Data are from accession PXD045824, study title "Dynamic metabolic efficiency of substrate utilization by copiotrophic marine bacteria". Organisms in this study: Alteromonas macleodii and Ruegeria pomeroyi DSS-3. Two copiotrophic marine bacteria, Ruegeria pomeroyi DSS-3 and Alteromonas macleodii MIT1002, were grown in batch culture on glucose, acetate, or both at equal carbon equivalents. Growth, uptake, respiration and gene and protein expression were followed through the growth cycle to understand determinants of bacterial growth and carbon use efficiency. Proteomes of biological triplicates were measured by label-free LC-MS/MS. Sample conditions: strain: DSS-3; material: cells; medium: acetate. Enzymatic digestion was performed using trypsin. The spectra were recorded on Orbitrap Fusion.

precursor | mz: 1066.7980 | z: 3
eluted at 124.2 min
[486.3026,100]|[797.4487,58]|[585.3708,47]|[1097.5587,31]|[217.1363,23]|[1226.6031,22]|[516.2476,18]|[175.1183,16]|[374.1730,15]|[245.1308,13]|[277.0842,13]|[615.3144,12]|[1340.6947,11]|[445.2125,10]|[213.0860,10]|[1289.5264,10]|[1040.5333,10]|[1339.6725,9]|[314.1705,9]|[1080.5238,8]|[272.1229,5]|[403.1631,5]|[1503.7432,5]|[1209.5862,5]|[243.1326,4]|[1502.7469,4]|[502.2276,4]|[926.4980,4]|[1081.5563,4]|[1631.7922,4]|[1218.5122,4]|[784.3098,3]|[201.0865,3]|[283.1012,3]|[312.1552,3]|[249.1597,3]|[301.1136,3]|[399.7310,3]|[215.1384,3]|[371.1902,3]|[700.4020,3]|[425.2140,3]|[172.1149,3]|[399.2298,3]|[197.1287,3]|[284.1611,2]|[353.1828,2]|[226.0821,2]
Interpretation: MIEAAVEEDDDAMM(ox)EYLEGNEPDVPTLR (confidence 60%) / MIEAAVEEDDDAM(ox)MEYLEGNEPDVPTLR (confidence 35%)
The site of the modification is ambiguous.
Species: Ruegeria pomeroyi; Observed mass: 3197.372 Da
Marked peaks for the first candidate:
y1 175.1183
VP internal 197.1287
EA internal 201.0865
PD internal 213.0860
TL internal 215.1384
a2 217.1363
IE internal 243.1326
b2 245.1308
EAA internal 272.1229
M(ox)E internal 277.0842
EGN-H2O internal 283.1012
EGN internal 301.1136
PDV internal 312.1552
IEA internal 314.1705
EAAV internal 371.1902
b3 374.1730
y7++ 399.2298
b4 445.2125
y4 486.3026
b5 516.2476
y5 585.3708
b6 615.3144
y6 700.4020
y7 797.4487
y8 926.4980
y9 1040.5333
y10-NH3 1080.5238
y10 1097.5587
y11-NH3 1209.5862
y11 1226.6031
b12 1289.5264
y12 1339.6725
y13 1502.7469
y13 isotope 1503.7432
y14 1631.7922